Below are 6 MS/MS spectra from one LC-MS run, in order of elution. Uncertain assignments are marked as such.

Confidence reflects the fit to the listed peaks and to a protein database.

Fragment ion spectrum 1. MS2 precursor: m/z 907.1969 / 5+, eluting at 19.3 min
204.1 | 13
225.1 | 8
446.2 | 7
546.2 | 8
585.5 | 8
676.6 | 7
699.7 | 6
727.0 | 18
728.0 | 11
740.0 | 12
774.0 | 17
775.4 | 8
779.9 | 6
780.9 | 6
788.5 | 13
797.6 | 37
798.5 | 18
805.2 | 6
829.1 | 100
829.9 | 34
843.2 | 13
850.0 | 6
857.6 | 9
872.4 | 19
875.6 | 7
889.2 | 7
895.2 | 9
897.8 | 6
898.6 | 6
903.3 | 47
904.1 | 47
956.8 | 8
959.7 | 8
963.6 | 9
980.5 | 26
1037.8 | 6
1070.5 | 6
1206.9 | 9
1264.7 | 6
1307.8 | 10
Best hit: HSQGLRDQGNQEQDPNISN(deam)GEEEEEKEPGEVGTHNDNQER as its M+1 isotope - leaning, 65%; else HSQ(deam)GLRDQGNQEQDPNISNGEEEEEKEPGEVGTHNDNQER as its M+1 isotope - doubtful, 15%; else something unlisted - doubtful, 20%
Annotation (first sequence):
204.1 | 13 ?
225.1 | 8 b2
446.2 | 7 ?
546.2 | 8 y4
585.5 | 8 y10(2+)
676.6 | 7 ?
699.7 | 6 ?
727.0 | 18 y13(2+)
728.0 | 11 ?
740.0 | 12 b13(2+)
774.0 | 17 ?
775.4 | 8 y6
779.9 | 6 ?
780.9 | 6 ?
788.5 | 13 b14-H2O(2+)
797.6 | 37 b14(2+)
798.5 | 18 ?
805.2 | 6 ?
829.1 | 100 ?
829.9 | 34 ?
843.2 | 13 y22(3+)
850.0 | 6 ?
857.6 | 9 ?
872.4 | 19 y23(3+)
875.6 | 7 ?
889.2 | 7 ?
895.2 | 9 ?
897.8 | 6 ?
898.6 | 6 b24(3+)
903.3 | 47 ?
904.1 | 47 ?
956.8 | 8 ?
959.7 | 8 b17(2+)
963.6 | 9 ?
980.5 | 26 y26(3+)
1037.8 | 6 ?
1070.5 | 6 y9
1206.9 | 9 y21(2+)
1264.7 | 6 ?
1307.8 | 10 y23(2+)

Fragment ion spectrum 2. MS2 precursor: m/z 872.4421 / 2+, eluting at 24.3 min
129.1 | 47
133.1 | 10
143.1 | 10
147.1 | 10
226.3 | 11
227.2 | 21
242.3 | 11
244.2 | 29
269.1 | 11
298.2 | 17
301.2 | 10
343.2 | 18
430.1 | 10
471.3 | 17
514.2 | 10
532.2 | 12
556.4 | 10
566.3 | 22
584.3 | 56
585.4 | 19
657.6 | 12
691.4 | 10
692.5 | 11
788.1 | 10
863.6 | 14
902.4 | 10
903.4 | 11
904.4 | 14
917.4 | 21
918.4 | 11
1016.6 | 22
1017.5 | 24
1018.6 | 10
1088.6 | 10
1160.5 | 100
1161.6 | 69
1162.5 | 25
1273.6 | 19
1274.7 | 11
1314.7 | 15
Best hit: AVGDKLPECEAVCGKPK - fairly confident, 90%
Annotation:
129.1 | 47 y1-H2O
133.1 | 10 ?
143.1 | 10 a2
147.1 | 10 y1
226.3 | 11 y2-H2O
227.2 | 21 y2-NH3
242.3 | 11 ?
244.2 | 29 y2
269.1 | 11 ?
298.2 | 17 ?
301.2 | 10 ?
343.2 | 18 b4
430.1 | 10 ?
471.3 | 17 b5
514.2 | 10 y5-H2O
532.2 | 12 y5
556.4 | 10 a6
566.3 | 22 b6-H2O
584.3 | 56 b6
585.4 | 19 b6 isotope
657.6 | 12 ?
691.4 | 10 ?
692.5 | 11 y13-H2O(2+)
788.1 | 10 ?
863.6 | 14 parent-H2O(2+)
902.4 | 10 ?
903.4 | 11 ?
904.4 | 14 ?
917.4 | 21 y9-NH3
918.4 | 11 y9-NH3 isotope
1016.6 | 22 ?
1017.5 | 24 ?
1018.6 | 10 ?
1088.6 | 10 ?
1160.5 | 100 y11
1161.6 | 69 y11 isotope
1162.5 | 25 ?
1273.6 | 19 y12
1274.7 | 11 y12 isotope
1314.7 | 15 ?

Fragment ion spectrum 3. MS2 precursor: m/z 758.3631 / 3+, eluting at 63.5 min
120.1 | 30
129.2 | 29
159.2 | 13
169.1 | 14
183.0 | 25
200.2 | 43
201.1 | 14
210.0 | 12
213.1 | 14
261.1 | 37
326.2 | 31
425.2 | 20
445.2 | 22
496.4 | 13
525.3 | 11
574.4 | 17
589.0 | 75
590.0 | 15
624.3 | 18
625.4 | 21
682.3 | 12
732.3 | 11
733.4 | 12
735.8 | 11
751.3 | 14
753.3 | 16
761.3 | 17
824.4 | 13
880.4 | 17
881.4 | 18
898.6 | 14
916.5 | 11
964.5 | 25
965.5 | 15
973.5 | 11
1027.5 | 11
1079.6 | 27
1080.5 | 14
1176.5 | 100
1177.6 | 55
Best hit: AQPVQ(deam)VAEGSEPDGFWEALGGK - leaning, 80%; else AQ(deam)PVQVAEGSEPDGFWEALGGK - doubtful, 15%
The site of the modification is ambiguous.
Annotation (first sequence):
120.1 | 30 imm. F
129.2 | 29 y1-H2O
159.2 | 13 imm. W
169.1 | 14 ?
183.0 | 25 b2-NH3
200.2 | 43 b2
201.1 | 14 ?
210.0 | 12 ?
213.1 | 14 ?
261.1 | 37 y3
326.2 | 31 ?
425.2 | 20 ?
445.2 | 22 y5
496.4 | 13 ?
525.3 | 11 b5
574.4 | 17 y6
589.0 | 75 y11(2+)
590.0 | 15 ?
624.3 | 18 b6
625.4 | 21 ?
682.3 | 12 ?
732.3 | 11 ?
733.4 | 12 ?
735.8 | 11 ?
751.3 | 14 ?
753.3 | 16 ?
761.3 | 17 ?
824.4 | 13 b8
880.4 | 17 ?
881.4 | 18 b9
898.6 | 14 ?
916.5 | 11 ?
964.5 | 25 y9
965.5 | 15 y9 isotope
973.5 | 11 ?
1027.5 | 11 ?
1079.6 | 27 y10
1080.5 | 14 y10 isotope
1176.5 | 100 y11
1177.6 | 55 y11 isotope

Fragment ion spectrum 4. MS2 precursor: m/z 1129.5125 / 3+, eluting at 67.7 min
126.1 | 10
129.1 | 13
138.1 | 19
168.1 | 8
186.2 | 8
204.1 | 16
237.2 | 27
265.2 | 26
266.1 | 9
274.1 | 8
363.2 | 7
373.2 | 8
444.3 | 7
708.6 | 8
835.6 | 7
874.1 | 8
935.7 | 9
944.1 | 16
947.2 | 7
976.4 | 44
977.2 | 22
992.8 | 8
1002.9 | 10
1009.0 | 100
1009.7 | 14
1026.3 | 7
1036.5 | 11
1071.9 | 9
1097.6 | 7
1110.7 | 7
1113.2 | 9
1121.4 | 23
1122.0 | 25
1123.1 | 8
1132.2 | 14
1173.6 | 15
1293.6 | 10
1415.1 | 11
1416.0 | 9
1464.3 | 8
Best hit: TYVPPPFSQDLFTFHADMC(cam)QSQNEELQR as its M+1 isotope - doubtful, 25%; else TYVPPPFSQDLFTFHADMC(cam)Q(deam)SQNEELQR - doubtful, 10%; else TYVPPPFSQDLFTFHADMC(cam)QSQNEELQ(deam)R - doubtful, 10%; else TYVPPPFSQDLFTFHADMC(cam)QSQ(deam)NEELQR - doubtful, 5%; else something unlisted - tentative, 50%
Annotation (first sequence):
126.1 | 10 ?
129.1 | 13 ?
138.1 | 19 ?
168.1 | 8 ?
186.2 | 8 ?
204.1 | 16 ?
237.2 | 27 a2
265.2 | 26 b2
266.1 | 9 ?
274.1 | 8 ?
363.2 | 7 ?
373.2 | 8 ?
444.3 | 7 b4-NH3
708.6 | 8 ?
835.6 | 7 ?
874.1 | 8 ?
935.7 | 9 ?
944.1 | 16 ?
947.2 | 7 y15(2+)
976.4 | 44 ?
977.2 | 22 ?
992.8 | 8 ?
1002.9 | 10 ?
1009.0 | 100 ?
1009.7 | 14 ?
1026.3 | 7 ?
1036.5 | 11 ?
1071.9 | 9 ?
1097.6 | 7 ?
1110.7 | 7 ?
1113.2 | 9 ?
1121.4 | 23 ?
1122.0 | 25 ?
1123.1 | 8 ?
1132.2 | 14 ?
1173.6 | 15 ?
1293.6 | 10 ?
1415.1 | 11 y23(2+)
1416.0 | 9 ?
1464.3 | 8 ?

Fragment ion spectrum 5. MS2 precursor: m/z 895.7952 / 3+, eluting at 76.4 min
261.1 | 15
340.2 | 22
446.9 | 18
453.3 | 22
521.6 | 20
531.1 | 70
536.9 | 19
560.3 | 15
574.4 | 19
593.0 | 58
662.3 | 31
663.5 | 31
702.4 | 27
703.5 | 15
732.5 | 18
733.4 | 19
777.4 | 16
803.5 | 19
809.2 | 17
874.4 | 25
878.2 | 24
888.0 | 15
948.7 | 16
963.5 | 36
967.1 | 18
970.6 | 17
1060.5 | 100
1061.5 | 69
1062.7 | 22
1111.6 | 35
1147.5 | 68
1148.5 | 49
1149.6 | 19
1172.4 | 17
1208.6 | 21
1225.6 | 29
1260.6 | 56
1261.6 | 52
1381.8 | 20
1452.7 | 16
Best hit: AAPYWITAPQNLVLSPGEDGTLICR - fairly confident, 90%
Annotation:
261.1 | 15 y2-NH3
340.2 | 22 ?
446.9 | 18 ?
453.3 | 22 ?
521.6 | 20 ?
531.1 | 70 y10(2+)
536.9 | 19 ?
560.3 | 15 ?
574.4 | 19 y11(2+)
593.0 | 58 ?
662.3 | 31 y6
663.5 | 31 ?
702.4 | 27 b6
703.5 | 15 b6 isotope
732.5 | 18 ?
733.4 | 19 ?
777.4 | 16 y7
803.5 | 19 b7
809.2 | 17 ?
874.4 | 25 b8
878.2 | 24 ?
888.0 | 15 ?
948.7 | 16 ?
963.5 | 36 y9
967.1 | 18 ?
970.6 | 17 ?
1060.5 | 100 y10
1061.5 | 69 y10 isotope
1062.7 | 22 ?
1111.6 | 35 ?
1147.5 | 68 y11
1148.5 | 49 y11 isotope
1149.6 | 19 ?
1172.4 | 17 ?
1208.6 | 21 ?
1225.6 | 29 ?
1260.6 | 56 y12
1261.6 | 52 y12 isotope
1381.8 | 20 ?
1452.7 | 16 ?

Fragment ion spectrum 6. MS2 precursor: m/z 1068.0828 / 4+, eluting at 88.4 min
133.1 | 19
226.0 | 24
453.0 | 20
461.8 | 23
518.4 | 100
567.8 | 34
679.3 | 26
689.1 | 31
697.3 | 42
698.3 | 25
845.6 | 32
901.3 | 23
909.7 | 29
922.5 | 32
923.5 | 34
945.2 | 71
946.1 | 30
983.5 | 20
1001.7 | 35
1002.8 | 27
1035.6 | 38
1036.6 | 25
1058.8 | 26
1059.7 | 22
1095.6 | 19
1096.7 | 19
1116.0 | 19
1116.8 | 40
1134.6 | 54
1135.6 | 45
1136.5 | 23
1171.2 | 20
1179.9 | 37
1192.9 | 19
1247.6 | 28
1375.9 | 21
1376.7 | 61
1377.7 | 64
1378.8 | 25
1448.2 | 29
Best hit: TIHLTMPQLVLQGSYDLQDLLAQAELPAILHTELNLQK as its M+1 isotope - fairly confident, 85%; else something unlisted - doubtful, 15%
Annotation:
133.1 | 19 ?
226.0 | 24 ?
453.0 | 20 ?
461.8 | 23 b8(2+)
518.4 | 100 b9(2+)
567.8 | 34 b10(2+)
679.3 | 26 b6-H2O
689.1 | 31 y12(2+)
697.3 | 42 b6
698.3 | 25 b6 isotope
845.6 | 32 y7 or y15(2+)
901.3 | 23 ?
909.7 | 29 y16(2+)
922.5 | 32 b8
923.5 | 34 ?
945.2 | 71 y17(2+)
946.1 | 30 ?
983.5 | 20 ?
1001.7 | 35 y18(2+)
1002.8 | 27 ?
1035.6 | 38 b9
1036.6 | 25 b9 isotope
1058.8 | 26 ?
1059.7 | 22 ?
1095.6 | 19 y9
1096.7 | 19 ?
1116.0 | 19 y20(2+)
1116.8 | 40 ?
1134.6 | 54 b10
1135.6 | 45 b10 isotope
1136.5 | 23 ?
1171.2 | 20 ?
1179.9 | 37 y21(2+)
1192.9 | 19 ?
1247.6 | 28 b11
1375.9 | 21 ?
1376.7 | 61 y12
1377.7 | 64 y12 isotope
1378.8 | 25 ?
1448.2 | 29 ?

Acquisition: The sample was prepared from Homo sapiens. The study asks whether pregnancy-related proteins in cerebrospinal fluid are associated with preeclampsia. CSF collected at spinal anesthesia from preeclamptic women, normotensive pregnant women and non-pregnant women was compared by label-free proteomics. Experimental condition: material: cerebrospinal fluid. The enzyme used for digestion was trypsin. The mass spectrometer used was Orbitrap Fusion Lumos, with HCD as the fragmentation method. Fragments were measured at unit resolution, so match them within 0.5 m/z.